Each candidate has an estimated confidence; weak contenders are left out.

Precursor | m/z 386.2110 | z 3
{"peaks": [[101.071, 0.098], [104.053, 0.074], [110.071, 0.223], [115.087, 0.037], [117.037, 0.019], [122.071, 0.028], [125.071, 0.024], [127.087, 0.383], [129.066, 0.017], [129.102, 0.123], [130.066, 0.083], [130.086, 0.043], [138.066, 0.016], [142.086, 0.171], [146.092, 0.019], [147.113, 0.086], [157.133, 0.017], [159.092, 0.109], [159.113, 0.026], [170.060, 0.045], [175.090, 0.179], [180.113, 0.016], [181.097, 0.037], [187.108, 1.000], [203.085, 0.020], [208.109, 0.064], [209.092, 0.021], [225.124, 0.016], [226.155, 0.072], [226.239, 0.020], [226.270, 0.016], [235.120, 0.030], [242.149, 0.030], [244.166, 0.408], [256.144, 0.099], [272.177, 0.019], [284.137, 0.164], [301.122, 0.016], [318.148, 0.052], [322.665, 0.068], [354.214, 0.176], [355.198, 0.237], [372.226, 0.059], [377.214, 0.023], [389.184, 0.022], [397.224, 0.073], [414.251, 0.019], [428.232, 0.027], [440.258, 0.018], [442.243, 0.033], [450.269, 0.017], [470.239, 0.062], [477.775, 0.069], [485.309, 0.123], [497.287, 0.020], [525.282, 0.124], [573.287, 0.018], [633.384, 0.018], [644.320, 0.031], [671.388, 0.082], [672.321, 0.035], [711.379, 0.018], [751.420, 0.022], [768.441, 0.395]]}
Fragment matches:
147.113,y1
244.166,y2
372.226,y3
485.309,y4
671.388,y5
768.441,y6
477.775,y7^2
203.085,b2
389.184,b3
672.321,b5
129.102,y1-H2O
130.086,y1-NH3
226.155,y2-H2O
354.214,y3-H2O
355.198,y3-NH3
751.420,y6-NH3
175.090,a2
644.320,a5
397.224,int PWI
428.232,int WIQ
470.239,int K(+58.01)PW
525.282,int PWIQ
101.071,immonium Q
104.053,immonium M
159.092,immonium W
Top hit: AMK(+58.01)PWIQPK, favoured

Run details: Sample source (organism): Homo sapiens. Sample conditions: material: ancient tooth. The peptides result from digestion with trypsin. MS used: Orbitrap Exploris 480.